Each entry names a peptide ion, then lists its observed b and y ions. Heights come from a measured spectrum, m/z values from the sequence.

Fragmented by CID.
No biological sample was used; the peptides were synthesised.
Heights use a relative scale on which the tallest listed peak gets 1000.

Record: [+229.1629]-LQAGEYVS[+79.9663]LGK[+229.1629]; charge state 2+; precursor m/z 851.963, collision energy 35
```text
343.254 | 150 "b1"
376.276 | 560 "y1"
406.728 | 20 "y5++"
433.297 | 110 "y2"
471.313 | 170 "b2"
488.259 | 30 "y6++"
542.350 | 90 "b3"
546.381 | 340 "y3"
552.781 | 40 "y7++"
581.291 | 40 "y8++"
599.371 | 110 "b4"
616.810 | 90 "y9++"
680.839 | 70 "y10++"
713.380 | 100 "y4"
728.414 | 340 "b5"
812.448 | 1000 "y5"
891.477 | 150 "b6"
975.511 | 60 "y6"
990.546 | 200 "b7"
1157.544 | 40 "b8"
1161.575 | 40 "y8"
1232.613 | 110 "y9"
1270.628 | 10 "b9"
1327.650 | 160 "b10"
1360.671 | 60 "y10"
```

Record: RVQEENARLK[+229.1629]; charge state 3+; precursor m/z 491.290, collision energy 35
```text
245.184 | 10 "y2++"
256.177 | 20 "b2"
257.143 | 10 "b4++"
321.664 | 10 "b5++"
323.234 | 40 "y3++"
358.753 | 80 "y4++"
376.276 | 740 "y1"
378.685 | 30 "b6++"
384.235 | 120 "b3"
414.204 | 330 "b7++"
415.774 | 630 "y5++"
480.295 | 840 "y6++"
513.278 | 240 "b4"
544.817 | 70 "y7++"
548.797 | 70 "b9++"
608.846 | 200 "y8++"
642.321 | 280 "b5"
658.380 | 1000 "y9++"
756.363 | 100 "b6"
827.401 | 60 "b7"
```

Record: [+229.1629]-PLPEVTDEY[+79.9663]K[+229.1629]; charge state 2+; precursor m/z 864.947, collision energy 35
```text
327.223 | 20 "b1"
376.276 | 110 "y1"
440.307 | 740 "b2"
619.305 | 180 "y2"
645.297 | 40 "y8++"
666.402 | 310 "b4"
748.348 | 140 "y3"
765.471 | 260 "b5"
866.518 | 20 "b6"
964.423 | 340 "y5"
981.545 | 740 "b7"
1063.491 | 230 "y6"
1110.588 | 150 "b8"
1192.534 | 80 "y7"
1289.586 | 1000 "y8"
1353.618 | 60 "b9"
1402.670 | 60 "y9"
```

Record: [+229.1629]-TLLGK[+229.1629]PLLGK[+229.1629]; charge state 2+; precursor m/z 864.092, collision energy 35
```text
331.218 | 90 "b1"
376.276 | 80 "y1"
433.297 | 200 "y2"
444.302 | 170 "b2"
486.336 | 40 "b5++"
546.381 | 120 "y3"
557.386 | 240 "b3"
585.902 | 70 "y7++"
591.405 | 50 "b7++"
614.407 | 70 "b4"
642.444 | 90 "y8++"
647.947 | 60 "b8++"
659.465 | 30 "y4"
676.458 | 40 "b9++"
698.986 | 160 "y9++"
756.518 | 1000 "y5"
971.665 | 680 "b5"
1068.718 | 10 "b6"
1113.776 | 70 "y6"
1170.797 | 380 "y7"
1181.802 | 100 "b7"
1283.881 | 160 "y8"
1294.886 | 140 "b8"
1351.908 | 40 "b9"
1396.966 | 80 "y9"
```

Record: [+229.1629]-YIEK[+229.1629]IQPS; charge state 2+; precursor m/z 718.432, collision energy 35
```text
393.234 | 40 "b1"
496.813 | 90 "b4++"
506.318 | 30 "b2"
553.355 | 200 "b5++"
617.384 | 1000 "b6++"
635.360 | 60 "b3"
665.910 | 60 "b7++"
801.503 | 40 "y5"
930.546 | 40 "y6"
992.618 | 20 "b4"
1043.630 | 40 "y7"
1105.702 | 50 "b5"
1233.761 | 40 "b6"
```

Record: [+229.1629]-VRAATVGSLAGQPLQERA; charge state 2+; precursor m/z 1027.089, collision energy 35
```text
329.239 | 90 "b1"
375.199 | 20 "y3"
485.340 | 170 "b2"
503.257 | 50 "y4"
542.837 | 50 "b9++"
556.377 | 50 "b3"
578.356 | 80 "b10++"
585.317 | 20 "y11++"
606.867 | 60 "b11++"
613.828 | 10 "y12++"
616.341 | 50 "y5"
627.414 | 70 "b4"
670.896 | 420 "b12++"
713.394 | 420 "y6"
719.422 | 70 "b13++"
728.462 | 70 "b5"
775.964 | 130 "b14++"
784.923 | 70 "y16++"
827.530 | 180 "b6"
839.994 | 220 "b15++"
841.453 | 80 "y7"
862.974 | 170 "y17++"
884.552 | 130 "b7"
898.474 | 280 "y8"
904.515 | 200 "b16++"
969.511 | 560 "y9"
971.584 | 180 "b8"
982.566 | 460 "b17++"
1082.595 | 140 "y10"
1084.668 | 190 "b9"
1155.705 | 330 "b10"
1169.627 | 150 "y11"
1212.726 | 330 "b11"
1226.649 | 520 "y12"
1325.717 | 240 "y13"
1340.785 | 1000 "b12"
1426.765 | 260 "y14"
1437.838 | 20 "b13"
1497.802 | 280 "y15"
1550.922 | 180 "b14"
1568.839 | 440 "y16"
1678.980 | 80 "b15"
1724.940 | 10 "y17"
1808.023 | 330 "b16"
```

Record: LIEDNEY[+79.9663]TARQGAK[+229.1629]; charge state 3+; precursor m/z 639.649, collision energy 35
```text
227.175 | 80 "b2"
316.700 | 20 "y4++"
356.218 | 40 "b3"
376.276 | 110 "y1"
394.751 | 60 "y5++"
430.269 | 80 "y6++"
447.313 | 50 "y2"
471.245 | 50 "b4"
480.793 | 160 "y7++"
504.334 | 100 "y3"
585.288 | 80 "b5"
602.308 | 320 "y8++"
632.393 | 60 "y4"
666.829 | 130 "y9++"
707.306 | 60 "b11++"
714.330 | 30 "b6"
723.851 | 240 "y10++"
735.817 | 40 "b12++"
771.335 | 50 "b13++"
781.364 | 520 "y11++"
788.494 | 20 "y5"
845.885 | 1000 "y12++"
902.427 | 50 "y13++"
957.360 | 20 "b7"
```